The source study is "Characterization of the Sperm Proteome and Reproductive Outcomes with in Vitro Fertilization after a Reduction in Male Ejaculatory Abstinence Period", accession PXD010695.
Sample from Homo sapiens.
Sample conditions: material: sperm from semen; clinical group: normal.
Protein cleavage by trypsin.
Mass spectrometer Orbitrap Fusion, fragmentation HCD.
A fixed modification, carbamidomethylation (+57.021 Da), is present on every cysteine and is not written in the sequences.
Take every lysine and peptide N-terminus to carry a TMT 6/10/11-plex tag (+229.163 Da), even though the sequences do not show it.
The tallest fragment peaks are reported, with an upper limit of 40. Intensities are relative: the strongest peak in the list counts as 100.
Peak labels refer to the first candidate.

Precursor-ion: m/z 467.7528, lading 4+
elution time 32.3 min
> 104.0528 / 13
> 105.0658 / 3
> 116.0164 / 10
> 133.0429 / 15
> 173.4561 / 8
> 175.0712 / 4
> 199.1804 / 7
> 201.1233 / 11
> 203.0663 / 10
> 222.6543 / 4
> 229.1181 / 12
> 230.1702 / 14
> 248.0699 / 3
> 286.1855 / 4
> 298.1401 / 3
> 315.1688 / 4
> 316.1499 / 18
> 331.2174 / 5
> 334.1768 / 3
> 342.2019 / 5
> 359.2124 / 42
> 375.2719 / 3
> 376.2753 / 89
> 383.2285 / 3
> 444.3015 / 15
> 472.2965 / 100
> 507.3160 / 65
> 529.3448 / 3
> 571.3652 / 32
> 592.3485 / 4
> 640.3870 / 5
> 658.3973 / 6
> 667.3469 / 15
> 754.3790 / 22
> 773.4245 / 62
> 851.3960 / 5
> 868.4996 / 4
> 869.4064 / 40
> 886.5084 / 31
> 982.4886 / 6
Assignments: immonium M at 104.0528; immonium C(cam) at 133.0429; internal SD-CO at 175.0712; internal DL-CO at 201.1233; internal SD at 203.0663; internal DL at 229.1181; whole tag at 230.1702; internal SC at 248.0699; internal SDL-H2O at 298.1401; internal SDL at 316.1499; a1 at 331.2174; y3++ at 334.1768; internal DLI at 342.2019; b1 at 359.2124; y1 at 376.2753; a2 at 444.3015; b2 at 472.2965; y2 at 507.3160; b3 at 571.3652; b4-H2O at 640.3870; b4 at 658.3973; y3 at 667.3469; y4 at 754.3790; b5 at 773.4245; y5-H2O at 851.3960; b6-H2O at 868.4996; y5 at 869.4064; b6 at 886.5084; y6 at 982.4886
Likeliest peptide: EIVSDLIDSCMK
Confidence: 0.99
PTMs: only the fixed ones
Elemental formula: C74[13C]8H140N16[15N]2O26S2
Calculated mass: 1866.9837 Da
Precursor mass error: -0.8 ppm
Intensity explained: 92%
Backbone bonds with an ion: 11 of 11
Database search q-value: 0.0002
Protein: A-kinase anchor protein 4 (AKAP4, Q5JQC9)
Species: Homo sapiens
Residues the ladder does not order: none